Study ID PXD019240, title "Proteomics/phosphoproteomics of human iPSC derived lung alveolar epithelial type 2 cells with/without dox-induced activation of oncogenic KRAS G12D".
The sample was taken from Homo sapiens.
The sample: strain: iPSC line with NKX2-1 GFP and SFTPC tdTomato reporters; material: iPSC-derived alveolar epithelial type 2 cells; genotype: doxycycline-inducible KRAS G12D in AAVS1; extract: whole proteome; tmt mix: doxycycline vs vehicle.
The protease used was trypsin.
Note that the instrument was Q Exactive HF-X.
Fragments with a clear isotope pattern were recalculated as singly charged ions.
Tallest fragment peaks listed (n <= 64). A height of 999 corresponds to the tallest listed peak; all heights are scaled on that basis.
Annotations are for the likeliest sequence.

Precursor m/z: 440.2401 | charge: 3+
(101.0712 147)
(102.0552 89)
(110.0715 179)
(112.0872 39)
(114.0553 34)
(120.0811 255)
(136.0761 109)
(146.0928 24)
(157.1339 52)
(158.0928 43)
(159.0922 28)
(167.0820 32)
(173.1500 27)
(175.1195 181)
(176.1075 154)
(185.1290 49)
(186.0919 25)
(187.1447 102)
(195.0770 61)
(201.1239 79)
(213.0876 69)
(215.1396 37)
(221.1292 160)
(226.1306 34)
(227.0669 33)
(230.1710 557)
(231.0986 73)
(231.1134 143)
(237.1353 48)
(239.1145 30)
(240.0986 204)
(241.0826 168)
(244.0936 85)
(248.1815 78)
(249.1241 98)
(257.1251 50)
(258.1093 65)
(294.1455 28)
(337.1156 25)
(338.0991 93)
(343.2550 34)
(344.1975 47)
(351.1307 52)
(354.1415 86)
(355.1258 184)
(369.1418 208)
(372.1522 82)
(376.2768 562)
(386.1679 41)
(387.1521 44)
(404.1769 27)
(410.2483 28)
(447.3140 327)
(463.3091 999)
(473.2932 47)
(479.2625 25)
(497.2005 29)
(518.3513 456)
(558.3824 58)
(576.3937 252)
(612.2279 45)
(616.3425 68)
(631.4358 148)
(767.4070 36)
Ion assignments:
376.2768,y1 +K(+229.16)
463.3091,y2 +S
576.3937,y3 +L
387.1521,b3 +EEQ
558.3824,y3-H2O
241.0826,b2-H2O
369.1418,b3-H2O
497.2005,b4-H2O
612.2279,b5-H2O
102.0552,a1
231.0986,a2
372.1522,int. QQD
386.1679,int. EQQ
101.0712,imm. Q
230.1710,intact tag
Rank 1: EEQQDILSK(+229.16) (prob. 0.98)
Calculated mass: 1317.6979 Da
Precursor error: +0.4 ppm
Explained intensity: 44%
Protein match: Cyclin-G-associated kinase (GAK, O14976)
Location: 740-748
Organism: Homo sapiens
Precursor neutral mass: 1317.698 Da
Residues whose order the peaks leave open: E1-Q3, Q4-I6